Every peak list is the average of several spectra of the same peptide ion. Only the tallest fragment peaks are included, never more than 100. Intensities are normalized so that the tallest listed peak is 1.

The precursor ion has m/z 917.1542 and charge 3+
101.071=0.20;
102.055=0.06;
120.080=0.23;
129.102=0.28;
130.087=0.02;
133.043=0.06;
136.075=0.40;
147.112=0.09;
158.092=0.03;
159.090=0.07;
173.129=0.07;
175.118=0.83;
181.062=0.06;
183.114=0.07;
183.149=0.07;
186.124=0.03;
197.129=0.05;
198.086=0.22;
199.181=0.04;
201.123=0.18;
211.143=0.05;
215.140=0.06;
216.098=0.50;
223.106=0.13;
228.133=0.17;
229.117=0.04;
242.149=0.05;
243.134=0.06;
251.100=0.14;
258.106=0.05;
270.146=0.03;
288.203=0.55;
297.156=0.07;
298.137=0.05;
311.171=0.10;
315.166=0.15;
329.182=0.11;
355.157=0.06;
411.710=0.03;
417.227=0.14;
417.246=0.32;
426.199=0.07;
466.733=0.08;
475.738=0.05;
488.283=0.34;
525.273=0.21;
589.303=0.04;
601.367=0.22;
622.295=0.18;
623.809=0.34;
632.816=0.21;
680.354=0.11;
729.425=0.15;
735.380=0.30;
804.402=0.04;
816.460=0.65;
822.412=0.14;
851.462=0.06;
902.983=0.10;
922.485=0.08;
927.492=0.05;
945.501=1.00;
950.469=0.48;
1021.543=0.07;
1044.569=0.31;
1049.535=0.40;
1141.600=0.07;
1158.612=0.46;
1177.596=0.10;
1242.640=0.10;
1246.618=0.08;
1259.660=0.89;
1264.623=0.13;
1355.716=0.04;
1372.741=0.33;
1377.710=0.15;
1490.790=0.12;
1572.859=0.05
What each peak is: 175.118 y1; 288.203 y2; 417.246 y3; 488.283 y4; 601.367 y5; 729.425 y6; 816.460 y7; 945.501 y8; 1044.569 y9; 1158.612 y10; 1259.660 y11; 1372.741 y12; 1572.859 y14; 622.295 b5; 735.380 b6; 822.412 b7; 411.710 b7(2+); 950.469 b8; 475.738 b8(2+); 1049.535 b9; 525.273 b9(2+); 1177.596 b10; 589.303 b10(2+); 1264.623 b11; 632.816 b11(2+); 1377.710 b12; 1490.790 b13; 902.983 b16(2+); 158.092 y1-NH3; 927.492 y8-H2O; 1242.640 y11-NH3; 1355.716 y12-NH3; 804.402 b7-H2O; 466.733 b8-H2O(2+); 1246.618 b11-H2O; 623.809 b11-H2O(2+); 680.354 b12-H2O(2+); 922.485 a8; 1021.543 a9; 173.129 internal-LS-CO; 183.114 internal-LS-H2O; 197.129 internal-IT-H2O; 198.086 internal-SQ-H2O; 201.123 internal-LS; 215.140 internal-IT; 216.098 internal-SQ; 223.106 internal-YS-CO; 228.133 internal-QV; 229.117 internal-VE; 242.149 internal-QL; 243.134 internal-EI; 251.100 internal-YS; 297.156 internal-SQV-H2O; 311.171 internal-SQL-H2O; 315.166 internal-SQV; 329.182 internal-SQL; 101.071 immonium Q; 102.055 immonium E; 136.075 immonium Y
Top candidate: RYSSQLSQVQSLITNVESQLAEIR [secure, 99%]
Modifications: none
Elemental formula: C117H197N35O41
Matched intensity: 89%
Bond coverage: 19 of 23
Order not shown by the fragments: R1-Q5

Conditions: Taxon: Homo sapiens. MS/MS fragmentation: HCD.